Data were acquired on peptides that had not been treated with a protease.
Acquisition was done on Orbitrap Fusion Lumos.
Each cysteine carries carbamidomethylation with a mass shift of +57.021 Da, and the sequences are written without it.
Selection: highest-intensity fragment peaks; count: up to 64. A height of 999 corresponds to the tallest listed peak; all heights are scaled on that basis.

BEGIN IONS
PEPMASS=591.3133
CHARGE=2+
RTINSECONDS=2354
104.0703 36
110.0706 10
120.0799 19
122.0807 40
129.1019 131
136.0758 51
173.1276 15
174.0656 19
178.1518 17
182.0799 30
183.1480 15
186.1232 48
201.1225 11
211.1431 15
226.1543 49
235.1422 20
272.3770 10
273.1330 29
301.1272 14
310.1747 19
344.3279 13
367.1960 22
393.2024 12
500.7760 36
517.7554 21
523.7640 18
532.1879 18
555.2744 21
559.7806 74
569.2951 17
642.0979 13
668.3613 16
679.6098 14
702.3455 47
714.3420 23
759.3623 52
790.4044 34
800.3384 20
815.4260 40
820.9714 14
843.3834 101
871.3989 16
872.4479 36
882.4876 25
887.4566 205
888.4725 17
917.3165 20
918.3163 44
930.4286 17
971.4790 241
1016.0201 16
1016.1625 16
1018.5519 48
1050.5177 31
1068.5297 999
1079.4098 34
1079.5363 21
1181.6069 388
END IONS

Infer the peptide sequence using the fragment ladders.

The precursor m/z of 591.3133 at charge 2+ translates to a neutral mass of 1180.612 Da.

y-ion ladder, read starting at the C-terminus, from H2O plus a proton (19.018):
y1 182.0799: +163.0621 = Y
y2 310.1747: +128.0948 = K
y3 367.1960: +57.0213 = G
y? 714.3420: +347.1460 = an unread stretch
y? 843.3834: +129.0414 = E
y? 971.4790: +128.0956 = K
y? 1068.5297: +97.0507 = P
The last y ion falls 113.09 short of MH+, which corresponds to L/I

We read the b series from the N-terminus, starting from a proton (1.007):
b2 211.1431: +210.1358 = possibly L/I + P
b? 668.3613: +457.2182 = an unread stretch
b? 815.4260: +147.0647 = F
b? 872.4479: +57.0219 = G
Spacing between the final b ion and MH+ minus water: 291.16 = possibly K + Y

Between the cleavages of b 668.3613 and y 714.3420, by the precursor mass: 200.08 = possibly A + E

The steps fix LPKE[200.08 Da]FGKY, where a mass stands for residues that they leave open. I and L are not distinguished.

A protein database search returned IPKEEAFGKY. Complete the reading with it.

200.08: EA, 200.080 by calculation
Peptide mass: 1180.613 Da (calculated).

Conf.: high
Assigned peaks: 120.0799 immonium F | 136.0758 immonium Y | 182.0799 y1 | 183.1480 a2 | 186.1232 internal GK | 211.1431 b2 | 226.1543 internal PK | 310.1747 y2 | 367.1960 y3 | 500.7760 b9 2+ | 555.2744 internal PKEEA | 668.3613 b6 | 702.3455 internal PKEEAF | 714.3420 y6 | 815.4260 b7 | 843.3834 y7 | 872.4479 b8 | 971.4790 y8 | 1050.5177 y9-H2O | 1068.5297 y9 | 1181.6069 prec